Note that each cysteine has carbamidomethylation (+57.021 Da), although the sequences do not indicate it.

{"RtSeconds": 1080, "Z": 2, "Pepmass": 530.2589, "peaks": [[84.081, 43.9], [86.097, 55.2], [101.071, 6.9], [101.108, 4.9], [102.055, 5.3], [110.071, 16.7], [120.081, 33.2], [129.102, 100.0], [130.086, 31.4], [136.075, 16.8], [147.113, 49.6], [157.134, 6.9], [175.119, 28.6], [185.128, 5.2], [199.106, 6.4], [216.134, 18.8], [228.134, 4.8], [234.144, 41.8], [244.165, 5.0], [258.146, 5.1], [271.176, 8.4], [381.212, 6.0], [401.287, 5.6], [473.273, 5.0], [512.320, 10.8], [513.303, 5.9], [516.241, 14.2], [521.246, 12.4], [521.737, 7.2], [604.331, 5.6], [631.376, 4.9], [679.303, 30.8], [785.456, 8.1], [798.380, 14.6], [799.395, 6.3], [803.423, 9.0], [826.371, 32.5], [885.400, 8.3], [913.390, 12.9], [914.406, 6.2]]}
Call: TREEYFSK
Est. probability: 0.99
Molecular formula: C47H70N12O16
Share of listed intensity explained: 63%
Bonds covered: 4 of 7
Protein's organism: Nasonia vitripennis
Measured neutral mass: 1058.503 Da
Peak identities: 147.113: y1, 234.144: y2, 381.212: y3, 516.241: b4, 679.303: b5, 826.371: b6, 129.102: y1-H2O, 130.086: y1-NH3, 216.134: y2-H2O, 798.380: a6, 84.081: Imm-K-NH3, 101.108: Imm-K, 102.055: Imm-E, 120.081: Imm-F, 136.075: Imm-Y

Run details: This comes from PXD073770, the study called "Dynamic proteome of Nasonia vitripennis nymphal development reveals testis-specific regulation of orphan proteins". Taxonomy: Nasonia vitripennis. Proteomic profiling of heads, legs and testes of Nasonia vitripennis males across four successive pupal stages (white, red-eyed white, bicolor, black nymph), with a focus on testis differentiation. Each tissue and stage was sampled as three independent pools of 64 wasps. The peptides result from digestion with trypsin. Source instrument: Q Exactive HF.